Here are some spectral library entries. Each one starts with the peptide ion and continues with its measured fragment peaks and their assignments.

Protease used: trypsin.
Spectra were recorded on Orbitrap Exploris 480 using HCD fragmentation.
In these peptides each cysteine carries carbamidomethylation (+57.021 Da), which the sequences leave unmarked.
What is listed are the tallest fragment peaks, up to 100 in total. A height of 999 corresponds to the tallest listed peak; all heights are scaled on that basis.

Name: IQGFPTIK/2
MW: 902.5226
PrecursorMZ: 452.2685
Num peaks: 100
120.08 310 imm. F
129.07 23
129.10 146 y1-H2O
130.05 16
130.09 104 y1-NH3
131.12 686
147.11 246 y1
155.08 16
158.09 17 internal-QG-CO
166.09 31
169.06 18
169.13 14
171.11 87 internal-PT-CO
173.13 13
175.12 24
177.10 14 internal-GF-CO
181.10 144 internal-PT-H2O
186.09 41 internal-QG
187.14 19 internal-TI-CO
197.13 28 internal-TI-H2O
198.12 13
199.11 159 internal-PT
205.10 13 internal-GF
208.10 129
210.02 33
214.15 45 a2
215.14 14 internal-TI
216.13 26
225.12 228 b2-NH3
229.65 58 y4^2+
233.16 28
240.17 16
242.15 228 b2
242.19 41 y2-H2O
260.20 222 y2
266.19 23
275.21 14
284.20 35
288.13 48
294.18 155 y5-H2O^2+
295.09 14
299.17 59 b3
302.15 28 internal-GFP
303.19 21 y5^2+
312.19 77 internal-PTI
315.15 16
316.13 15
328.17 18 internal-FPT-H2O
330.20 20
333.16 67 internal-QGF
343.23 24 y3-H2O
346.18 19 internal-FPT
358.17 14
361.24 116 y3
369.21 15
371.23 78
378.21 12
385.19 140
386.72 338 y7-H2O^2+
395.73 25 y7^2+
401.22 19
403.20 78 internal-GFPT
413.18 19
414.27 19
418.24 23 a4
422.28 14
440.25 15
440.29 189 y4-H2O
446.24 13 b4
458.30 999 y4
470.20 23
470.27 28
486.23 12
488.28 59
495.23 19
496.22 115
498.27 105
513.24 39
514.23 59
516.28 66
531.25 13
581.31 18
582.30 14
587.36 14 y5-H2O
598.33 15
605.36 98 y5
608.32 28
609.30 27
626.33 51 b6-H2O
644.38 37 y6-H2O
662.39 931 y6
663.32 12
731.36 12
745.37 12
746.37 15
755.41 26
772.43 126 y7-H2O
773.42 593 y7-NH3
790.35 14
790.44 335 y7
Reliability: 0.99

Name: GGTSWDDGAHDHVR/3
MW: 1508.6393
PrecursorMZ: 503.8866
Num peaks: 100
110.07 393 imm. H
113.07 128
115.05 222 b2
115.09 33
116.07 61
129.10 73
130.06 199
131.08 35 internal-GT-CO
132.08 165
141.07 53 internal-GT-H2O
143.08 151
158.09 30 y1-NH3
159.08 77 internal-GT
159.09 536 imm. W
161.09 120 internal-TS-CO
170.06 92
170.09 346
171.08 219 internal-TS-H2O
173.06 28 internal-DG
175.12 439 y1
181.11 29
187.09 100
188.10 92 a3
189.09 95 internal-TS
198.09 182 b3-H2O
200.10 77
203.10 67
211.09 29
216.10 199 b3
228.10 76
239.11 62
240.10 199
241.09 48
246.12 340 internal-SW-CO
253.09 80 internal-HD
256.11 30 internal-SW-H2O
257.12 159
267.11 97
274.12 166 internal-SW
274.19 137 y2
285.09 64
285.12 204 b4-H2O
288.08 82 internal-DDG
302.11 46 internal-WD
312.13 36
323.16 34 y5-H2O^2+
332.17 464 y5^2+
359.12 35 internal-DDGA
367.69 77 y6^2+
378.68 48
381.15 42 internal-DGAH
387.19 30 y7-H2O^2+
389.14 32 internal-SWD
394.22 34 y3-NH3
396.20 621 y7^2+
397.50 115
400.11 38
411.25 640 y3
436.19 43
440.86 45
444.70 47 y8-H2O^2+
445.20 92 y8-NH3^2+
453.19 30
453.71 540 y8^2+
453.86 133
454.53 27
459.87 86
472.87 39
478.87 207
486.21 31
491.88 29
492.21 34
493.71 28
496.18 57
497.88 34 precursor-H2O^3+
502.22 136 y9-H2O^2+
509.25 39 y4-NH3
511.22 999 y9^2+
516.22 27
526.27 524 y4
538.73 34
586.74 54
595.26 66 y10-H2O^2+
595.75 467 y10-NH3^2+
604.26 653 y10^2+
609.26 46
611.20 45
638.78 115 y11-H2O^2+
647.78 491 y11^2+
663.33 428 y5
682.26 29
734.37 87 y6
748.26 28
791.39 297 y7
797.28 52
884.32 48
906.42 245 y8
1003.44 42 y9-H2O
1004.42 56 y9-NH3
1021.44 455 y9
Reliability: 0.99

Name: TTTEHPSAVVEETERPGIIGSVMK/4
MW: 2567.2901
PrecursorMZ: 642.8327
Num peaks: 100
110.07 541 imm. H
112.08 96
129.10 330 y1-H2O
130.09 749 y1-NH3
147.11 374 y1
156.08 42
157.10 251
159.08 58 internal-SA
171.15 57
175.11 516 a2
185.09 104 b2-H2O
201.12 101 internal-VE-CO
203.10 354 b2
229.12 104 internal-VE
231.10 47 internal-TE
235.12 78 internal-HP
238.12 49 internal-PSA-H2O
240.13 45
249.10 45 internal-EH-H2O
256.13 85 internal-PSA
259.09 43 internal-EE
260.14 57 y2-H2O
267.11 95 internal-EH
278.15 401 y2
327.20 58
350.14 69 internal-TEH-H2O
355.20 98 internal-PSAV
368.16 314 internal-TEH
377.22 73 y3
386.17 59
395.18 82
404.18 58 b8-H2O^2+
413.19 54 b8^2+
430.72 38
441.21 38
448.73 85
462.72 40 b9^2+
464.25 46 y4
469.20 63 internal-TTEH
508.21 38
521.27 219 y5
529.31 49 y10^2+
534.23 48
542.26 74 a5
552.24 56 b5-H2O
570.25 182 b5
593.83 87 y11^2+
605.27 41
623.27 46
627.38 42
628.33 61
634.36 120 y6
667.02 75 y19^3+
699.87 91 y13-H2O^2+
706.70 91
708.88 551 y13^2+
712.71 136 y20^3+
722.34 60
754.33 42 b7
755.40 45
764.40 191
773.40 999 y14^2+
783.40 44
789.41 169 y22^3+
797.38 52 a8
807.36 120 b8-H2O
811.41 46
817.09 44
822.93 581 y15^2+
823.08 187 y23^3+
825.37 415 b8
862.40 40
872.47 103 y16^2+
894.43 57
896.45 53 a9
901.52 163 y9
906.43 66 b9-H2O
907.99 96 y17^2+
912.43 41
924.44 579 b9
951.50 168 y18^2+
991.02 70 y19-H2O^2+
995.50 45
1000.03 682 y19^2+
1010.56 42
1023.51 132 b10
1040.53 39
1098.53 41
1139.60 58
1141.60 39
1152.56 51 b11
1169.58 42
1240.65 59
1250.64 42
1268.64 118
1270.65 64
1367.71 53
1399.69 59
1545.79 40 y14
1644.86 39 y15
Reliability: 0.90

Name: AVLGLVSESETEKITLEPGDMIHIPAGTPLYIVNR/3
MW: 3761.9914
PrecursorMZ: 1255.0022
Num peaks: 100
110.07 77 imm. H
133.41 39
133.52 21
136.08 14 imm. Y
139.45 41
139.48 19
139.50 18
139.51 51
139.52 18
139.56 18
143.12 30 a2
171.11 41 b2
175.12 32 y1
223.16 36 internal-IH-CO
239.17 14
251.15 57 internal-IH
270.11 16 internal-PGD
284.20 21 b3
341.22 72 b4
355.23 17
401.15 16 internal-PGDM
426.31 44 a5
440.29 24
454.30 117 b5
514.23 23 internal-PGDMI
518.27 19
525.38 16 a6
553.37 45 b6
566.26 14
600.84 15 y11^2+
643.27 15
651.29 53 internal-PGDMIH
657.38 15 y12^2+
725.91 30 y13^2+
751.44 14 b8-H2O
764.37 51
769.44 14 b8
780.33 20
872.42 43
874.52 36 y7
893.42 20
946.41 16
966.00 21
982.52 92 y18^2+
1032.58 30 y9
1038.54 24 y19-NH3^2+
1047.04 30 y19^2+
1100.56 20 b21^2+
1103.61 25 y10
1104.08 18
1107.56 20
1140.57 24
1154.10 49 y21^2+
1160.94 21
1183.66 18 y11-NH3
1197.61 23 b12-H2O
1198.30 20 y33^3+
1198.63 51 y33^3+ 13C
1200.67 999 y11
1210.67 35 y22^2+
1211.15 29
1211.64 48
1215.60 18 b12
1223.12 14
1223.62 25
1225.63 200 b23^2+
1233.53 24
1246.04 17
1246.52 35
1247.05 29
1247.60 20
1248.61 15
1249.00 14 precursor-H2O^3+
1249.34 53 precursor-NH3^3+
1268.16 22
1268.67 39
1273.16 17 b24-H2O^2+
1274.72 13
1275.20 30
1282.17 135 b24^2+
1313.76 94 y12
1339.22 20 y24^2+
1389.74 25 y25^2+
1450.81 68 y13
1456.79 52 b14
1497.77 40 y27^2+
1557.84 18 b15
1562.30 21 y28^2+
1605.82 77 y29^2+
1652.90 15 b16-H2O
1655.36 57 y30^2+
1670.93 36 b16
1740.41 14 y32^2+
1799.96 81 b17
1897.87 15
1930.99 14
1964.04 22 y18
2010.98 21
2313.19 17 b22
3640.07 14
Reliability: 0.99

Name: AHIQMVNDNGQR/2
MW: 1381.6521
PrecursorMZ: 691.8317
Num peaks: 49
110.07 91 imm. H
117.94 24
130.50 10
130.51 23
136.09 29
166.06 87
175.12 46 y1
181.11 145 a2
192.08 172
209.10 999 b2
223.16 43 internal-HI-CO
242.15 29 internal-IQ
251.15 50 internal-HI
304.18 24 b3-H2O
322.19 319 b3
339.21 18
360.20 30 y3
373.19 17 internal-IQM
379.21 12 internal-HIQ
407.20 22
422.25 14 a4
450.25 87 b4
457.22 18 y4-NH3
474.20 11
474.24 169 y4
505.29 14
581.29 42 b5
589.27 24 y5
647.80 22 y11-NH3^2+
656.31 116 y11^2+
674.32 32
680.35 30 b6
682.83 13 precursor-H2O^2+
683.32 39 precursor-NH3^2+
686.28 18 y6-NH3
703.31 129 y6
802.28 10
802.38 189 y7
909.42 12 b8
933.42 253 y8
1026.44 10
1027.43 11
1043.47 73 y9-H2O
1044.45 135 y9-NH3
1061.48 586 y9
1072.44 12
1139.52 21
1157.53 30 y10-NH3
1174.56 639 y10
Reliability: 0.99

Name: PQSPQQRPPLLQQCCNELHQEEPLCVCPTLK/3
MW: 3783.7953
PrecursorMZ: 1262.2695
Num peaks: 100
110.07 96 imm. H
115.09 66
129.10 144 y1-H2O
130.09 79 y1-NH3
133.04 101 imm. C(cam)
140.25 71
140.28 130
140.29 308
140.32 141
140.33 367
140.36 81
140.37 223
147.11 177 y1
171.11 65 internal-PT-CO
181.10 96 internal-PT-H2O
198.12 66 a2
199.11 64 internal-PT
226.12 281 b2
260.20 218 y2
294.18 79
313.15 236 b3
341.13 131 internal-CPT-H2O
359.14 99 internal-CPT
361.24 63 y3
440.28 123 y4-H2O
458.30 968 y4
618.33 467 y5
717.40 117 y6
805.88 266 y13^2+
822.42 330 b7
862.43 83 y14^2+
877.42 174 y7
967.46 62
993.46 71
1014.81 61
1023.47 80
1031.48 165 b17^2+
1074.53 72
1079.51 71 b18-NH3^2+
1087.56 609 y9
1088.02 154 b18^2+
1100.84 63
1110.17 105
1129.61 73 b10
1142.55 125
1144.50 65
1148.04 66 b19-NH3^2+
1156.55 459 b19^2+
1158.22 59 y28^3+
1165.07 61
1170.21 101
1176.21 65
1187.23 65 y29^3+
1187.56 208 y29^3+ 13C
1208.53 61
1212.57 60
1214.24 67
1216.60 221 y10
1220.58 276 b20^2+
1230.59 65
1232.27 140
1242.70 84 b11
1247.93 74
1250.93 159
1256.30 100
1256.60 646 precursor-NH3^3+
1285.10 243 b21^2+
1328.62 58
1329.10 63
1335.63 58
1341.12 97 b22-NH3^2+
1345.64 259 y11
1349.62 554 b22^2+
1350.12 999 b22^2+ 13C
1370.76 83 b12
1441.20 67
1454.70 149 b24^2+
1473.70 256 y12
1482.19 107 y24^2+
1482.69 227 y24^2+ 13C
1489.20 69
1534.71 96 b25^2+
1535.21 243 b25^2+ 13C
1539.23 63
1570.74 91
1576.23 62
1584.24 190 b26^2+
1584.74 450 b26^2+ 13C
1610.76 242 y13
1618.75 147
1619.25 340
1650.76 105
1656.24 99
1664.27 163
1664.76 445
1737.34 102
1755.29 62
1763.80 81
1780.84 93
2176.04 63
Reliability: 0.99